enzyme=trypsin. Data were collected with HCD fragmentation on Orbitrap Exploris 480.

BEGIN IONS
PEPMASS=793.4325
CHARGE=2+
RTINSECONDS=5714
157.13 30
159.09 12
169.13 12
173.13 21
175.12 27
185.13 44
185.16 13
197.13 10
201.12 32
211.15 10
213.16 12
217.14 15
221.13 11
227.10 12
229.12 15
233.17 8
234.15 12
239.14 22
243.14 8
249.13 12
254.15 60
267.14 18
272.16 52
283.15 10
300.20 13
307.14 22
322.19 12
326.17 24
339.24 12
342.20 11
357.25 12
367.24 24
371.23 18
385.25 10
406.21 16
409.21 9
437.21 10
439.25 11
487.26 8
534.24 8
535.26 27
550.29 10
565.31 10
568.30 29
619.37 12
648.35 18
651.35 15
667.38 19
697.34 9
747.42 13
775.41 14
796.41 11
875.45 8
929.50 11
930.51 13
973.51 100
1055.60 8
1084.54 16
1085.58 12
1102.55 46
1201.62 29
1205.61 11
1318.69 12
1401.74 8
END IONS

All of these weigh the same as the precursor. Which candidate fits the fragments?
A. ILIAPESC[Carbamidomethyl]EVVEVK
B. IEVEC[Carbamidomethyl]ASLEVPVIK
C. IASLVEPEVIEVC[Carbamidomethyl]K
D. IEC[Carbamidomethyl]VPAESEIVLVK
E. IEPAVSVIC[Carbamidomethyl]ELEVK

Best fit: C
Matched b and y ion counts: 0 for A, 2 for B, 13 for C, 1 for D and 1 for E.

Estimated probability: 99%
What each peak is:
307.14	y2
406.21	y3
535.26	y4
648.35	y5
747.42	y6
973.51	y8
487.26	y8^2
1102.55	y9
1201.62	y10
1401.74	y12
185.13	b2
272.16	b3
385.25	b4
1084.54	y9-H2O
254.15	b3-H2O
367.24	b4-H2O
157.13	a2
357.25	a4
173.13	internal SL-CO
185.16	internal LV-CO
201.12	internal SL
213.16	internal LV
227.10	internal EP
229.12	internal VE
243.14	internal IE
300.20	internal SLV
326.17	internal VEP
342.20	internal LVE
371.23	internal ASLV
568.30	internal PEVIE